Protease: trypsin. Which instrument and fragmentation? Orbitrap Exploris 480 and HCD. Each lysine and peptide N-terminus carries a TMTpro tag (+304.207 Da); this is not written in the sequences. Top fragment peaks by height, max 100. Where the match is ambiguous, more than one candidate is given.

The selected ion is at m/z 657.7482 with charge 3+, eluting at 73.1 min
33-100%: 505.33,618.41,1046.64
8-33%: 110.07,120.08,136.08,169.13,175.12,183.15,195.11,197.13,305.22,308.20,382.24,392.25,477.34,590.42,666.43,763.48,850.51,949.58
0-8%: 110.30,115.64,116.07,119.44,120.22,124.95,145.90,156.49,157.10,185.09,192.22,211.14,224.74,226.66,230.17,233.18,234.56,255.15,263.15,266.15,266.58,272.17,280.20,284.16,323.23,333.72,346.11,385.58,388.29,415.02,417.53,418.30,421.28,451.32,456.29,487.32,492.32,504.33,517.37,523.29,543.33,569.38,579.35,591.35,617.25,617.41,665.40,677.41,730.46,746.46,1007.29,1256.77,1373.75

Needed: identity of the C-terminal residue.
Arginine [R].

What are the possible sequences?
  SLIPPIPVSPPILAPR, probability 99%

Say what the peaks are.
175.12 [y1 +R]; 272.17 [y2 +P]; 456.29 [y4 +LA]; 569.38 [y5 +I]; 666.43 [y6 +P]; 333.72 [y6++]; 763.48 [y7 +P]; 382.24 [y7++]; 850.51 [y8 +S]; 949.58 [y9 +V]; 1046.64 [y10 +P]; 1256.77 [y12 +PI]; 677.41 [y13++ +P]; 392.25 [b1 +S]; 505.33 [b2 +L]; 618.41 [b3 +I]; 255.15 [y2-NH3]; 746.46 [y7-NH3]; 487.32 [b2-H2O]; 477.34 [a2]; 590.42 [a3]; 157.10 [internal SP-CO]; 169.13 [internal PV-CO]; 183.15 [internal IP-CO]; 185.09 [internal SP]; 195.11 [internal PP]; 197.13 [internal PV]; 211.14 [internal IP]; 266.15 [internal PVS-H2O]; 284.16 [internal PVS]; 308.20 [internal IPP]; 421.28 [internal LIPP]; 492.32 [internal PPILA]; 591.35 [internal PPIPVS]; 305.22 [tag ion]

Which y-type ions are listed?
y1, y2, y4, y5, y6, y7, y8, y9, y10, y12 and y13.

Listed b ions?
b1, b2 and b3.